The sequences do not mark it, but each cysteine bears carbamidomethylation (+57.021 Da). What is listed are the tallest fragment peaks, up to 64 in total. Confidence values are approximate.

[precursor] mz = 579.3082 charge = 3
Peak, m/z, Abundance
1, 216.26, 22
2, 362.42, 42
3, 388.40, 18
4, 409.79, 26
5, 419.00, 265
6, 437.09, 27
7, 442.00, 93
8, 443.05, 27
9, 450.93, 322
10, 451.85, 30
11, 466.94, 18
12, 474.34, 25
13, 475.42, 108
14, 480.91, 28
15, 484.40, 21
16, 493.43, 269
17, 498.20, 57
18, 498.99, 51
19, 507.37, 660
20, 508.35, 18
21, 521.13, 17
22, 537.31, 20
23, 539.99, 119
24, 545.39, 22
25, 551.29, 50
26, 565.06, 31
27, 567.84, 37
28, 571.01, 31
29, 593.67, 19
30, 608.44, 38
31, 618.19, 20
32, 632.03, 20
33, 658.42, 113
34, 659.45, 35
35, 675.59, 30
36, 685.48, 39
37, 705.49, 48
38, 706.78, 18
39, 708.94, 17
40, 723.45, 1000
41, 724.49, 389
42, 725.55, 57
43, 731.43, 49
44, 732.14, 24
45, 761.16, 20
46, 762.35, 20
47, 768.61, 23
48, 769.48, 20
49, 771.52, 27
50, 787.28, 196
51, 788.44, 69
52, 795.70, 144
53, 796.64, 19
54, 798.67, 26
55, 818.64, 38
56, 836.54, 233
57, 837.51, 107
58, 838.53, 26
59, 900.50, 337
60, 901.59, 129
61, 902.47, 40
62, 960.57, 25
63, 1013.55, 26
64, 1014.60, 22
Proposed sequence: [Acetyl]-MCFLELLELLVASR, confident, 99%
Chemical formula: C78H130N18O22S2 | Calculated mass: 1734.9049 Da | Precursor mass error: -1.2 ppm | Intensity explained: 71% | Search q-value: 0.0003 | Taxon: Mus musculus | Measured neutral mass: 1734.903 Da | Order not fixed by the main ion series: M1-E5, L10-R14
Fragment matches:
ion	m/z
y5	545.39
y6	658.42
y7	787.28
y8	900.50
y8++	450.93
y9	1013.55
y9++	507.37
b5	723.45
b6	836.54
b6++	419.00
b7++	475.42
b8++	539.99
y8-H2O++	442.00
y6 isotope	659.45
b5 isotope	724.49
y7 isotope	788.44
b6 isotope	837.51
y8 isotope	901.59

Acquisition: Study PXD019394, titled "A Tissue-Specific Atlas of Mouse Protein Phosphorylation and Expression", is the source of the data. This one is from Mus musculus. The sample: run type: fraction series; material: brain; extract: whole proteome, in-gel tryptic digest; fraction: 11. Protease: trypsin. Instrument = LTQ Orbitrap; fragmentation = CID. Fragment tolerance: 0.5 m/z.